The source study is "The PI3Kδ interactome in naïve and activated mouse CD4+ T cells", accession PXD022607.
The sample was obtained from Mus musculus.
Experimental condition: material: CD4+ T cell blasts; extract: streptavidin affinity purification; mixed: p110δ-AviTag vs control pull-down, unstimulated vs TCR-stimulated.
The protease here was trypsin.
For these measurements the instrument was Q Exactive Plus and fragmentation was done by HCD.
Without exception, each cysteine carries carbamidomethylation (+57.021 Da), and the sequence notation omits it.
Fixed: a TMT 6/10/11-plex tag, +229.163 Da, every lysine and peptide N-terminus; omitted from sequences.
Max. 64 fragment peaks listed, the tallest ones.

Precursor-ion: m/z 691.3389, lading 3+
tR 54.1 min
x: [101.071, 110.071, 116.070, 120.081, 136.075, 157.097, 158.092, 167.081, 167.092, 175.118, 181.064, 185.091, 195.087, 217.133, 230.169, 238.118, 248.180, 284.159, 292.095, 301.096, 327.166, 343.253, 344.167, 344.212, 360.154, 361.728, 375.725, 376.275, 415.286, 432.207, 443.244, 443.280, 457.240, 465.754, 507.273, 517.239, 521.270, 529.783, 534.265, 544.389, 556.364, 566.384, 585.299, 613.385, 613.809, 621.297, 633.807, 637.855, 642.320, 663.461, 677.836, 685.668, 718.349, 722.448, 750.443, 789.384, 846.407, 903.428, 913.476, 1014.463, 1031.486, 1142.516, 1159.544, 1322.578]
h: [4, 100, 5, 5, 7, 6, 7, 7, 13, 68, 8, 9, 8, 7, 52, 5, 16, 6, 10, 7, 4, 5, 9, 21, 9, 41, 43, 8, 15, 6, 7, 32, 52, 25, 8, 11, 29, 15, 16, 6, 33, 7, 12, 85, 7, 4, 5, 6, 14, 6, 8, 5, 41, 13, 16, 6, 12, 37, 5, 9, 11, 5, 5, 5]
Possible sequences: {"NVLGHM(+31.99)QQGGAPSPFDR": "strong"}
Precursor mass error: -7.7 ppm
Bonds covered: 14 of 16
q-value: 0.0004
Measured neutral mass: 2070.995 Da
Residues whose order the peaks leave open: P14-D16
Fragment annotation:
immonium Q: 101.071
immonium H: 110.071
immonium F: 120.081
internal PS-28: 157.097
y1-17: 158.092
internal PS-18: 167.081
internal GH-28: 167.092
y1: 175.118
internal PS: 185.091
internal GH: 195.087
cleaved tag: 230.169
internal M(+31.99)Q: 292.095
internal HM(+31.99): 301.096
b1: 344.212
internal PFD: 360.154
b5(2+): 375.725
a2: 415.286
b2: 443.280
b6(2+): 457.240
y4-17: 517.239
b7(2+): 521.270
y4: 534.265
b3: 556.364
b8(2+): 585.299
b4: 613.385
b9(2+): 613.809
y5: 621.297
b10-17(2+): 633.807
b10(2+): 642.320
b11(2+): 677.836
p-17(3+): 685.668
y6: 718.349
a5: 722.448
b5: 750.443
y7: 789.384
y8: 846.407
y9: 903.428
b6: 913.476
y10-17: 1014.463
y10: 1031.486
y11-17: 1142.516
y11: 1159.544
y12: 1322.578